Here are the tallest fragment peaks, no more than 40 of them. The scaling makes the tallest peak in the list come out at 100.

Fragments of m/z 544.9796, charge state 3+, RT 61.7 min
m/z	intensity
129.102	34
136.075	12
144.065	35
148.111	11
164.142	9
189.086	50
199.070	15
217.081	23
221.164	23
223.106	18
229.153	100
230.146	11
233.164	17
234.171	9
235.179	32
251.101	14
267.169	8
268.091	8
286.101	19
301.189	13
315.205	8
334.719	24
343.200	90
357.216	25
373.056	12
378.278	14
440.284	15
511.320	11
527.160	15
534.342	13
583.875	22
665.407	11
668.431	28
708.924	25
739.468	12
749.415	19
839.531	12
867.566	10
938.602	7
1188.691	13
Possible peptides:
* DTSYVSLKAPLTKPL, probability 0.99
PTMs: none
Molecular formula: C75H125N17O23
Calculated monoisotopic mass: 1631.9134 Da
Precursor error: +2.2 ppm
Bonds covered: 8 of 14
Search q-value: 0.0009
Taxon: Homo sapiens
Measured neutral mass: 1631.917 Da
Residues the ladder does not order: D1-T2, S6-L7, P10-K13, P14-L15
Fragment annotation:
229.153,y_2
189.086,a_2
668.431,y_6
708.924,y_13++
334.719,y_6++
217.081,b_2
583.875,y_11++
286.101,b_3-H2O
223.106,int SY-CO
199.070,b_2-H2O
440.284,y_4-H2O
251.101,int SY
534.342,y_10++
136.075,imm(Y)
739.468,y_7
665.407,y_12++
230.146,int TK
867.566,y_8

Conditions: The sample was sourced from Homo sapiens. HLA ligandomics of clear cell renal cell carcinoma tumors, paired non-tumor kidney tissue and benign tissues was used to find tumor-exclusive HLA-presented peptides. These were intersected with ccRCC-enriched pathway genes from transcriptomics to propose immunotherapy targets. The sample: material: tumor tissue; clinical group: clear cell renal cell carcinoma; extract: HLA class II peptides (Tü39 and L243 immunoprecipitation). No enzymatic digestion preceded the measurement of these peptides. Instrument used: LTQ Orbitrap. Fragmentation used: HCD.